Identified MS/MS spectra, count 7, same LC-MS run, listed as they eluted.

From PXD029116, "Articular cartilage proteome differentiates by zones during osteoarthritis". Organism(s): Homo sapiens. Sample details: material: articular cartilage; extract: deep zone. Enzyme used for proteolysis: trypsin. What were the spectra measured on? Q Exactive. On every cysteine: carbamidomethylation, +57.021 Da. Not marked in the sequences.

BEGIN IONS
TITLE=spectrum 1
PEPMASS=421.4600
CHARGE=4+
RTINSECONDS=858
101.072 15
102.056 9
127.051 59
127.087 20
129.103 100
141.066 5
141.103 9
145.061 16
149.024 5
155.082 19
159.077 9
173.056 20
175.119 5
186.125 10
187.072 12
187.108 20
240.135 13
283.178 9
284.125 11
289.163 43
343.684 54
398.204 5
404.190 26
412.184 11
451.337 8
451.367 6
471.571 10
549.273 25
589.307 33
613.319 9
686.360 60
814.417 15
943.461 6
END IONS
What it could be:
* GDVGEKGPEGAPGKDGGR (confidence 0.99)
Molecular formula: C68H111N23O27 | Organism: Homo sapiens | Measured neutral mass: 1681.811 Da
Fragment ions: 102.056 -> immonium E, 127.087 -> int GP-CO, 145.061 -> a2, 155.082 -> int GP, 159.077 -> int GE-CO, 173.056 -> b2, 175.119 -> y1, 186.125 -> int KG, 187.072 -> int GE, 283.178 -> int KGP, 284.125 -> int GPE, 289.163 -> y3, 343.684 -> y7++, 398.204 -> int PGKD, 404.190 -> y4, 549.273 -> y12++, 589.307 -> y6, 613.319 -> y13++, 686.360 -> y7, 814.417 -> y9, 943.461 -> y10

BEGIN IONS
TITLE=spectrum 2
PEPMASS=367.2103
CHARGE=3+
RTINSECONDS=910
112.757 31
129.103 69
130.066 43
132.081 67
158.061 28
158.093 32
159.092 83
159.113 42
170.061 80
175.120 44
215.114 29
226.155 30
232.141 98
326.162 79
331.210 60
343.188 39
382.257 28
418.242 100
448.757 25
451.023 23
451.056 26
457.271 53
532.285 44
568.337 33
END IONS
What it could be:
* WRPKNSVGR (confidence 0.99)
Molecular formula: C48H78N18O12 | Organism: Homo sapiens | Measured neutral mass: 1098.609 Da
Fragment ions: 158.093 -> y1-NH3, 159.092 -> immonium W, 175.120 -> y1, 215.114 -> y2-NH3, 226.155 -> int PK, 232.141 -> y2, 326.162 -> b2-NH3, 331.210 -> y3, 343.188 -> b2, 382.257 -> int RPK, 418.242 -> y4, 448.757 -> y8-NH3++, 457.271 -> y8++, 532.285 -> y5, 568.337 -> b4

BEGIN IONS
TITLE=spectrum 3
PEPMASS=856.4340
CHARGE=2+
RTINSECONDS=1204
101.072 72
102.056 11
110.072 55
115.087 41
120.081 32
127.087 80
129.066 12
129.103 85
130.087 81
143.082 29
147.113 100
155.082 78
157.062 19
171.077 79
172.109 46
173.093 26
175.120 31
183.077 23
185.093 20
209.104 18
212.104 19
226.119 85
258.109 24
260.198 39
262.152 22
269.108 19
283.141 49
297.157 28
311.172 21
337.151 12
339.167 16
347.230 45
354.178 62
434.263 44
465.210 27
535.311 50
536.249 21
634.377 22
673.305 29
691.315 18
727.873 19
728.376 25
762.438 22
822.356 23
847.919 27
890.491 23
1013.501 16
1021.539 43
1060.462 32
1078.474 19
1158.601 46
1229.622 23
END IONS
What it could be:
* EAGPQAHMQQVTSSLK (confidence 0.90)
Molecular formula: C71H118N22O25S | Organism: Homo sapiens | Measured neutral mass: 1710.853 Da
Fragment ions: 101.072 -> immonium Q, 102.056 -> a1, 110.072 -> immonium H, 127.087 -> int GP-CO, 129.066 -> int AG, 129.103 -> y1-H2O, 130.087 -> y1-NH3, 147.113 -> y1, 155.082 -> int GP, 173.093 -> a2, 183.077 -> b2-H2O, 209.104 -> int AH, 226.119 -> int PQ, 258.109 -> b3, 260.198 -> y2, 269.108 -> int HM, 283.141 -> int GPQ, 297.157 -> int PQA, 337.151 -> b4-H2O, 347.230 -> y3, 354.178 -> int AGPQ, 434.263 -> y4, 465.210 -> b5-H2O, 535.311 -> y5, 536.249 -> b6-H2O, 634.377 -> y6, 673.305 -> b7-H2O, 691.315 -> b7, 727.873 -> y13++, 728.376 -> y13++ isotope, 762.438 -> y7, 822.356 -> b8, 847.919 -> p-NH3++, 890.491 -> y8, 1021.539 -> y9, 1060.462 -> b10-H2O, 1078.474 -> b10, 1158.601 -> y10, 1229.622 -> y11

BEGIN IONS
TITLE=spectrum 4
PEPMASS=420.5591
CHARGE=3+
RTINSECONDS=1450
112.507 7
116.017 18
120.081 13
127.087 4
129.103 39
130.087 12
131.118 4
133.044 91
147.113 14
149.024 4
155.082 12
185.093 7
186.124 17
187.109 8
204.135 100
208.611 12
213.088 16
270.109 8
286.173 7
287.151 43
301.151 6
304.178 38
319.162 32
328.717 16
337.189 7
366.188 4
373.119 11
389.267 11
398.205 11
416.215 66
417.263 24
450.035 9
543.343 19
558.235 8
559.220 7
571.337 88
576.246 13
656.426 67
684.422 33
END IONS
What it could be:
* FRIPGLCPDGK (confidence 0.99)
Molecular formula: C56H90N16O15S | Organism: Homo sapiens | Measured neutral mass: 1258.655 Da
Fragment ions: 120.081 -> immonium F, 127.087 -> int PG-CO, 129.103 -> y1-H2O, 130.087 -> y1-NH3, 133.044 -> immonium C(cam), 147.113 -> y1, 155.082 -> int PG, 185.093 -> int PD-CO, 186.124 -> y2-H2O, 187.109 -> y2-NH3, 204.135 -> y2, 208.611 -> y4++, 213.088 -> int PD, 270.109 -> int PDG, 286.173 -> b5++, 287.151 -> b2-NH3, 301.151 -> y3-H2O, 304.178 -> b2, 319.162 -> y3, 373.119 -> int CPD, 389.267 -> a3, 398.205 -> y4-H2O, 416.215 -> y4, 417.263 -> b3, 543.343 -> a5, 558.235 -> y5-H2O, 559.220 -> y5-NH3, 571.337 -> b5, 576.246 -> y5, 656.426 -> a6, 684.422 -> b6

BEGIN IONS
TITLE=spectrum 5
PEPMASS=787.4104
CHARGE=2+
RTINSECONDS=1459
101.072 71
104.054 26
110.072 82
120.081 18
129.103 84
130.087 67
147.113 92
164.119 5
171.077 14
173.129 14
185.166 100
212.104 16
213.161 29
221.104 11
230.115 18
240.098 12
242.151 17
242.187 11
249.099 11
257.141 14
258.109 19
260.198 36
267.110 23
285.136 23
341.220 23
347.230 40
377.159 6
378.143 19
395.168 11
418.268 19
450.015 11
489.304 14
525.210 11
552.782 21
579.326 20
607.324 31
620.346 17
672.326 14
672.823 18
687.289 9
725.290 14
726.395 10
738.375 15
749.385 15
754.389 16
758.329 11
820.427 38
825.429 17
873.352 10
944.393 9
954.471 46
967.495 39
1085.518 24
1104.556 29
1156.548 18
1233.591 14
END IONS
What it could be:
* VIQEHFAEMAASLK (confidence 0.99)
Molecular formula: C70H112N18O21S | Organism: Homo sapiens | Measured neutral mass: 1572.806 Da
Fragment ions: 101.072 -> immonium Q, 104.054 -> immonium M, 110.072 -> immonium H, 120.081 -> immonium F, 129.103 -> y1-H2O, 130.087 -> y1-NH3, 147.113 -> y1, 185.166 -> a2, 212.104 -> int AAS-H2O, 213.161 -> b2, 230.115 -> int AAS, 240.098 -> int QE-H2O, 242.151 -> int IQ, 242.187 -> y2-H2O, 249.099 -> int EH-H2O, 257.141 -> int HF-CO, 258.109 -> int QE, 260.198 -> y2, 267.110 -> int EH, 285.136 -> int HF, 341.220 -> b3, 347.230 -> y3, 377.159 -> int QEH-H2O, 395.168 -> int QEH, 418.268 -> y4, 489.304 -> y5, 552.782 -> y10++, 579.326 -> a5, 607.324 -> b5, 620.346 -> y6, 672.326 -> y12-H2O++, 672.823 -> y12-NH3++, 726.395 -> a6, 749.385 -> y7, 754.389 -> b6, 820.427 -> y8, 825.429 -> b7, 954.471 -> b8, 967.495 -> y9, 1085.518 -> b9, 1104.556 -> y10, 1156.548 -> b10, 1233.591 -> y11

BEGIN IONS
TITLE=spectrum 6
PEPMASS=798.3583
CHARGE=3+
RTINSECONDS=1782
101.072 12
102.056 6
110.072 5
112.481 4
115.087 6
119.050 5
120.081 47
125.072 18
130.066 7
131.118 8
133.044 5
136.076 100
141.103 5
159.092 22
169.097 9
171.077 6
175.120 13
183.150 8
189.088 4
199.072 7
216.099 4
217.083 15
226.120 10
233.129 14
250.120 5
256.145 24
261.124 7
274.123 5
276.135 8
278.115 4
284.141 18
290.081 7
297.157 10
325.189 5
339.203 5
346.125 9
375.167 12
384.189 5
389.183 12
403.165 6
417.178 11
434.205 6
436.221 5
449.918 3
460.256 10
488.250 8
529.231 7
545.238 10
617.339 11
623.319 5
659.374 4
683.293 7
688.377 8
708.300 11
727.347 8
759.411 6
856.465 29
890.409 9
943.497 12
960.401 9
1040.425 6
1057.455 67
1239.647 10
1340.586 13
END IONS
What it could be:
* ICEPLGGYYPWPYNYQGCR (confidence 0.99)
Molecular formula: C110H149N27O30S2 | Organism: Homo sapiens | Measured neutral mass: 2392.053 Da
Fragment ions: 101.072 -> immonium Q, 102.056 -> immonium E, 133.044 -> immonium C(cam), 136.076 -> immonium Y, 159.092 -> immonium W, 175.120 -> y1, 274.123 -> b2, 278.115 -> int GGY, 325.189 -> int PLGG, 375.167 -> a3, 403.165 -> b3, 488.250 -> int PLGGY, 529.231 -> y8++, 683.293 -> y5, 727.347 -> b7, 890.409 -> b8, 960.401 -> y7, 1040.425 -> y8-NH3, 1057.455 -> y8, 1340.586 -> y10
Probable second peptide in the scan: QSAFQYLQSTPAQSPAAGTVQGR, charge 3, m/z 798.40; its peaks: 216.099 -> b2, 434.205 -> b4, 617.339 -> y6, 688.377 -> y7, 759.411 -> y8, 856.465 -> y9, 943.497 -> y10, 1239.647 -> y13

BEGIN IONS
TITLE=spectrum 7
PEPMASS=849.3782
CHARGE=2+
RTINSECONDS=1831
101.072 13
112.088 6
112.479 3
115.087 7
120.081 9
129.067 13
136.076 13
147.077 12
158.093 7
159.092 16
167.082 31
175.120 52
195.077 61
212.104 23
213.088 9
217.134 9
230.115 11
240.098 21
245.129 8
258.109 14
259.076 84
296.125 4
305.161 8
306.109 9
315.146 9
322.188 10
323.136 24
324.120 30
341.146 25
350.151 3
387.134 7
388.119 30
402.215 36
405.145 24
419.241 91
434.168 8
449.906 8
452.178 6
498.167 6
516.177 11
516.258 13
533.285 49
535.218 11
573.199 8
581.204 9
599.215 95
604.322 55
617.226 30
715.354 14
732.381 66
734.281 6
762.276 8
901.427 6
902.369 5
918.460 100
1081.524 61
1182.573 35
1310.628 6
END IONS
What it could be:
* (-17.03)-QM(+15.99)EQTYWQANPFR (confidence 0.99)
Molecular formula: C76H104N20O23S | Organism: Homo sapiens | Measured neutral mass: 1696.742 Da
Fragment ions: 101.072 -> immonium Q, 112.088 -> immonium R-NH3, 120.081 -> immonium F, 136.076 -> immonium Y, 158.093 -> y1-NH3, 159.092 -> immonium W, 175.120 -> y1, 195.077 -> b2-CH4SO, 212.104 -> int NP, 217.134 -> int PF-CO, 230.115 -> int QT, 240.098 -> int EQ-H2O, 245.129 -> int PF, 258.109 -> int EQ, 259.076 -> b2, 305.161 -> y2-NH3, 315.146 -> int WQ, 322.188 -> y2, 324.120 -> b3-CH4SO, 350.151 -> int YW, 387.134 -> int M(+15.99)EQ-H2O, 388.119 -> b3, 402.215 -> y3-NH3, 405.145 -> int M(+15.99)EQ, 419.241 -> y3, 452.178 -> b4-CH4SO, 498.167 -> b4-H2O, 516.177 -> b4, 516.258 -> y4-NH3, 533.285 -> y4, 599.215 -> b5-H2O, 604.322 -> y5, 617.226 -> b5, 715.354 -> y6-NH3, 732.381 -> y6, 762.276 -> b6-H2O, 901.427 -> y7-NH3, 902.369 -> b7-CH4SO, 918.460 -> y7, 1081.524 -> y8, 1182.573 -> y9, 1310.628 -> y10